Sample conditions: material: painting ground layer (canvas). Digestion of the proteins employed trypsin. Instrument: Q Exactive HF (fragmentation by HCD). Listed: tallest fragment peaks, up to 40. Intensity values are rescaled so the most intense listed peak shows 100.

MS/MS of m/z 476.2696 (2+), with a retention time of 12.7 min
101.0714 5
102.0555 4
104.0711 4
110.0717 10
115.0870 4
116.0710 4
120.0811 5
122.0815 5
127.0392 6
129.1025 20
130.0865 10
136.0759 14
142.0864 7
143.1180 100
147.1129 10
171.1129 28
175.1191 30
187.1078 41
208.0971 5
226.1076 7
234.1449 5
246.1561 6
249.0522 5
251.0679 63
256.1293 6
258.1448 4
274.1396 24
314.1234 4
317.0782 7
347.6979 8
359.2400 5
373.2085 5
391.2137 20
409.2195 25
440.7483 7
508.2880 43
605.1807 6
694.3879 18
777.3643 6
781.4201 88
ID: AVSK[+58.0055]VYAR, probability 0.75; or other, probability 0.25
Peak annotations: 136.0759 [imm(Y)]; 143.1180 [a_2]; 171.1129 [b_2]; 175.1191 [y_1]; 187.1078 [int. VS]; 246.1561 [y_2]; 256.1293 [int. SK[+58.0055]-H2O]; 258.1448 [b_3]; 274.1396 [int. SK[+58.0055]]; 347.6979 [y_5 2+]; 373.2085 [int. VSK[+58.0055]]; 391.2137 [y_6 2+]; 409.2195 [y_3]; 440.7483 [y_7 2+]; 508.2880 [y_4]; 694.3879 [y_5]; 781.4201 [y_6]